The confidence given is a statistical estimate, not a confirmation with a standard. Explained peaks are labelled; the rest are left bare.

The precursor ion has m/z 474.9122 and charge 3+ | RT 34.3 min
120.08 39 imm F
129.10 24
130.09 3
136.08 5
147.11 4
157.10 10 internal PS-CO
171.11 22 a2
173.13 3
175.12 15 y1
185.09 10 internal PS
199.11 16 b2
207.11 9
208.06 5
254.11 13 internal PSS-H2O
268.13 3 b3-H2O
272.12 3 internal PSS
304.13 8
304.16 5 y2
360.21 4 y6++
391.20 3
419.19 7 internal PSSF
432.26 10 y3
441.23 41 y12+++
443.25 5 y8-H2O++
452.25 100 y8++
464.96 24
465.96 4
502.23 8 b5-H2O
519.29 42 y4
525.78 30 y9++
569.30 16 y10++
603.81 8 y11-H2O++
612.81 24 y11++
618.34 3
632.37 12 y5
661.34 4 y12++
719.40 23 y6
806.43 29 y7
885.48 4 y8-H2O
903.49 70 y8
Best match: TPSSFPSSLSKER 99%
Modified residues: none; Molecular formula: C61H99N17O22; Precursor error: -0.2 ppm; Share of listed intensity explained: 86%; Observed mass: 1421.715 Da

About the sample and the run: The sample was taken from Homo sapiens. Protein cleavage by trypsin. Fragmentation by HCD.